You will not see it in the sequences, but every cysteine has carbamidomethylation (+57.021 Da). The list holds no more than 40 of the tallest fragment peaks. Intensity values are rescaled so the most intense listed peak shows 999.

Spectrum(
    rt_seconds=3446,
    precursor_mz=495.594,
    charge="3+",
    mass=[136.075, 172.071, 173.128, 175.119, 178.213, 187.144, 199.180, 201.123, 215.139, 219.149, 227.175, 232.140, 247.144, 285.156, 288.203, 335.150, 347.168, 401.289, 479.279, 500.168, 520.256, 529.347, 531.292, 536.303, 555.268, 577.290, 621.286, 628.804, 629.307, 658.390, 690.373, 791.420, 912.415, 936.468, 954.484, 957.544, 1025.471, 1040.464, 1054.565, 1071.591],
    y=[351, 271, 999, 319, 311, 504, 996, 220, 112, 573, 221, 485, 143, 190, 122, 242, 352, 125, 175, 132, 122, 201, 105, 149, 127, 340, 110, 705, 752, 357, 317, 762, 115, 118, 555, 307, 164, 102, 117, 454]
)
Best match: FVGNIYTLK[+114.0429]CR, 99%
Modifications: a diglycine remnant of ubiquitin on K9; Elemental formula: C66H105N19O18S; Theoretical neutral mass: 1483.7606 Da; Share of listed intensity explained: 31%; Bonds covered: 7 of 10; Precursor neutral mass: 1483.760 Da; Order taken from the database: F1-V2, G3-I5
Ions assigned: 791.420 = y5; 219.149 = a2; 954.484 = y6; 136.075 = Y immonium; 577.290 = y3; 175.119 = y1; 690.373 = y4; 335.150 = y2; 285.156 = GNI internal; 247.144 = b2; 936.468 = y6-18; 531.292 = b5

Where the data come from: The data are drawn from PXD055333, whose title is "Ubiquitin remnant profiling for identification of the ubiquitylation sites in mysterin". Material from Homo sapiens was analysed. Sample details: strain: HEK293T; material: cells; genotype: mysterin RING finger and RZ finger mutant (H4014N/H4509A) overexpression; extract: K-ε-GG ubiquitin remnant peptide enrichment. Proteolytic enzyme: trypsin. Instrument = Orbitrap Fusion Lumos; fragmentation = HCD.